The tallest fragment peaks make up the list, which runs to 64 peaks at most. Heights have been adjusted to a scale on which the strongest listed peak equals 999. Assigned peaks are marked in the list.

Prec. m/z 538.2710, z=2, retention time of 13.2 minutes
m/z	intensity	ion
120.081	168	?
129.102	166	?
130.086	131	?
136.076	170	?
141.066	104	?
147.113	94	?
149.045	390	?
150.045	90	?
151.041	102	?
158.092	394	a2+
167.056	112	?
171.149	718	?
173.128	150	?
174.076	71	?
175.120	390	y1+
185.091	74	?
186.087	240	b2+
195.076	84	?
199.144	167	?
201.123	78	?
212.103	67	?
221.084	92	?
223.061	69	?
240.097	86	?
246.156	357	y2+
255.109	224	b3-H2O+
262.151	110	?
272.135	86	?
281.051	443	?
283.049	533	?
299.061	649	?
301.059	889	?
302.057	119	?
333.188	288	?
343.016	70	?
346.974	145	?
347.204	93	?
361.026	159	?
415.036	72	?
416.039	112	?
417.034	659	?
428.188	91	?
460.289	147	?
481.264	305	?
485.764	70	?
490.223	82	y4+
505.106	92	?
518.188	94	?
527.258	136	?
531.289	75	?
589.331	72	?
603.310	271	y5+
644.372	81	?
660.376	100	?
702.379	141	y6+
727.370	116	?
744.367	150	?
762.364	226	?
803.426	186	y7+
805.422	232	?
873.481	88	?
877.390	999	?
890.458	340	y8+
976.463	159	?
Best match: NASTVLEDAR (secure)
Modifications: none; Calculated mass: 1074.5306 Da; Bonds covered: 7 of 9; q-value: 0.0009; Measured neutral mass: 1074.527 Da; Residues whose order the peaks leave open: N1-A2, E7-D8

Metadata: The proteins had been digested by trypsin. The measurements used Q Exactive HF as the mass spectrometer and HCD for fragmentation.